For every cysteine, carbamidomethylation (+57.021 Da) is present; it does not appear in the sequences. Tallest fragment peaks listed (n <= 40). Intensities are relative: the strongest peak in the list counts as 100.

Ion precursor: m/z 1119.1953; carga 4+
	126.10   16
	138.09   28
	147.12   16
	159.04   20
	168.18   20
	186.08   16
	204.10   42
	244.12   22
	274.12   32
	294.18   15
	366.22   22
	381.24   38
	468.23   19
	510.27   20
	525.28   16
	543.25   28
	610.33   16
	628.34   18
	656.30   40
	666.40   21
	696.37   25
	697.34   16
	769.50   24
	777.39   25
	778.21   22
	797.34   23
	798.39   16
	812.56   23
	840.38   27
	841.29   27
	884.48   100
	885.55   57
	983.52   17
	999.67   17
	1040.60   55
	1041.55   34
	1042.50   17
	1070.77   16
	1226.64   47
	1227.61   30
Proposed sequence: no reliable match
Precursor neutral mass: 4472.752 Da

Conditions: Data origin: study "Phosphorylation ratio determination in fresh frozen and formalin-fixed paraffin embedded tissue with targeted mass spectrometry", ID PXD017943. In terms of species, the sample is from Homo sapiens. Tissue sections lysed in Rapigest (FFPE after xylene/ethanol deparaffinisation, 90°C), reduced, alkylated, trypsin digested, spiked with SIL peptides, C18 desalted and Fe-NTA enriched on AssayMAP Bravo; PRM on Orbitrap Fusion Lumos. Sample conditions: material: fresh frozen brain tissue; clinical group: normal brain. Acquisition was done on Orbitrap Fusion Lumos. Fragment m/z values are accurate only to about 0.5.